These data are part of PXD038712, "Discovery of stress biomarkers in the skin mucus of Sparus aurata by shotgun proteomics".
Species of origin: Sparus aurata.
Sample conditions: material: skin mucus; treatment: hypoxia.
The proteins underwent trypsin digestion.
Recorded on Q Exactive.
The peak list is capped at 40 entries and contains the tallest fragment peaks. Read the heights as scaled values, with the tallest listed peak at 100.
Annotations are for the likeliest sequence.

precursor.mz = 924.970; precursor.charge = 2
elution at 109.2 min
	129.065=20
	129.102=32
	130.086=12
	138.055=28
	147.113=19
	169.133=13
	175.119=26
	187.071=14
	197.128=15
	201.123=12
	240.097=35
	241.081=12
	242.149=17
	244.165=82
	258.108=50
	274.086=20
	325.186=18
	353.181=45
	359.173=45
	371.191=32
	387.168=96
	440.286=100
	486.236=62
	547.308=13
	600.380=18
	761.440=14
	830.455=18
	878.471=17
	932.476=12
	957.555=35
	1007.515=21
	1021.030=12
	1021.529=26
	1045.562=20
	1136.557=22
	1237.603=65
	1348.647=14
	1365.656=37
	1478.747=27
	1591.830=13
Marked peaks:
1237.60 y10
258.11 b2
353.18 b3-H2O
1365.66 y11
240.10 b2-H2O
371.19 b3
1478.75 y12
175.12 y1
1136.56 y9
1007.52 y8
600.38 y5
878.47 y7
1591.83 y13
241.08 b2-NH3
Shortlist:
- EQLLQTEEYDLNVVR, firm, 99%
Chemical formula: C80H129N21O29
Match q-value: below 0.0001
Protein match: REL proto-onco, NF-kB subunit (REL, A0A671VLY6)
Protein's organism: Sparus aurata